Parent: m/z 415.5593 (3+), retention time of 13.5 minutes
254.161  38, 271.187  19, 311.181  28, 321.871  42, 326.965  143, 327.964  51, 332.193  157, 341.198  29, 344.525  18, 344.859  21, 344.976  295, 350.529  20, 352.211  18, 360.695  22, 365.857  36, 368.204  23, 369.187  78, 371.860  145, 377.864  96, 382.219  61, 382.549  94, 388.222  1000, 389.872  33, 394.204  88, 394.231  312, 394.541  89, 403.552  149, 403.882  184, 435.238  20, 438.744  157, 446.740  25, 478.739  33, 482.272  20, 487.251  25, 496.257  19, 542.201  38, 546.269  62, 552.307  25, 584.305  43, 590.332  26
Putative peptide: RPDRRERM[Oxidation]L (confident)
Modified residues: oxidation on M8
Theoretical neutral mass: 1243.6568 Da
Mass error: -0.6 ppm
Share of listed intensity explained: 16%
Bond coverage: 5 of 8
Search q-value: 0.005
Protein's organism: Homo sapiens
Precursor neutral mass: 1243.656 Da
Residues the ladder does not order: R1-P2, R7-L9
Fragment ions:
- b2, 254.161
- b5-H2O²⁺, 332.193
- b5²⁺, 341.198
- y5²⁺, 360.695
- b3, 369.187
- y3, 435.238
- y6²⁺, 438.744
- y7-H2O²⁺, 487.251
- y7²⁺, 496.257
- y4-H2O, 546.269

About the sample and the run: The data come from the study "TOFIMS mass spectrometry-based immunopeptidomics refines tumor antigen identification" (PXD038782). The sample under study is from Homo sapiens. Sample conditions: extract: HLA ligand immunoaffinity purification; method: Orbitrap Fusion Lumos DDA. No protease digestion was performed before the peptides were measured. The fragmentation method was CID.